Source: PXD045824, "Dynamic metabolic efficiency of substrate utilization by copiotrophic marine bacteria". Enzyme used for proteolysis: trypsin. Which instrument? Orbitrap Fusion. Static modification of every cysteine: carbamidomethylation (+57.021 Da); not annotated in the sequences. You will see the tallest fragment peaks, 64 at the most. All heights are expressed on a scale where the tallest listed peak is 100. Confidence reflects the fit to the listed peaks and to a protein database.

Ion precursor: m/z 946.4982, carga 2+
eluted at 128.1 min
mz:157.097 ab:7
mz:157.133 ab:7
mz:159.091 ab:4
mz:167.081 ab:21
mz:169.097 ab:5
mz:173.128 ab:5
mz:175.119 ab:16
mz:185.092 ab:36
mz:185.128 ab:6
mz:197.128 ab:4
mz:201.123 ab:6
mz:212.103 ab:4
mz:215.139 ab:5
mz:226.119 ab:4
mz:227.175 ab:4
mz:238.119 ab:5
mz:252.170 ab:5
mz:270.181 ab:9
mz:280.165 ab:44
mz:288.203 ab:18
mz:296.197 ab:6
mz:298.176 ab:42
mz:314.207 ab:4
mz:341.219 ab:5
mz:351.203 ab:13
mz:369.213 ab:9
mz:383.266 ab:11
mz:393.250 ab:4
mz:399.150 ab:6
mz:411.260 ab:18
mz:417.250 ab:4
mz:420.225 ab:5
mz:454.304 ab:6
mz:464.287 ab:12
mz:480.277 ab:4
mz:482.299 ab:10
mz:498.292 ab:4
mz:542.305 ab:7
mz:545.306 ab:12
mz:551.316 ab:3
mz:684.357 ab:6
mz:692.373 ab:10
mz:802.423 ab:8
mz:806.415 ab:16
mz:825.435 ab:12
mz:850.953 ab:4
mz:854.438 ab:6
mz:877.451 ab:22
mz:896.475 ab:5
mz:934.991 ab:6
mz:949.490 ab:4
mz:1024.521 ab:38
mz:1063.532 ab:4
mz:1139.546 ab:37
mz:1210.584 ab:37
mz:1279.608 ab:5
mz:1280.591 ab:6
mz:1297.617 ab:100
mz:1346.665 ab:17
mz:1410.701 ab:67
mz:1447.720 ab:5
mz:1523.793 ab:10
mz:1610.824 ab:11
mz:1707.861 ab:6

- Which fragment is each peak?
  internal PS-CO: 157.097
a_2: 157.133
internal PS-H2O: 167.081
internal AP: 169.097
internal SI-CO: 173.128
y_1: 175.119
internal PS: 185.092
b_2: 185.128
internal SI: 201.123
internal IL: 227.175
internal PSI-H2O: 280.165
y_2: 288.203
internal SIL-H2O: 296.197
internal PSI: 298.176
internal SIL: 314.207
a_4: 341.219
b_4-H2O: 351.203
b_4: 369.213
internal PSIL: 411.260
y_3: 417.250
a_5: 454.304
b_5-H2O: 464.287
b_5: 482.299
internal PSILS: 498.292
y_5: 545.306
y_6: 692.373
y_7: 806.415
y_16++: 854.438
y_8: 877.451
y_9: 1024.521
y_10: 1139.546
y_11: 1210.584
y_12-H2O: 1279.608
y_12-NH3: 1280.591
y_12: 1297.617
y_13: 1410.701
y_14: 1523.793
y_15: 1610.824
y_16: 1707.861

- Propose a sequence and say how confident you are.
  IAPSILSADFANFGAEIR [very strong, 99%]

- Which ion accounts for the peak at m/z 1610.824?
  You are looking at y_15 at m/z 1610.824, which corresponds to the last 15 residues (SILSADFANFGAEIR), charge 1+.

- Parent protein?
  Ribulose-phosphate 3-epimerase (rpe, Q5LVC3, Ruegeria pomeroyi), residues 9 to 26.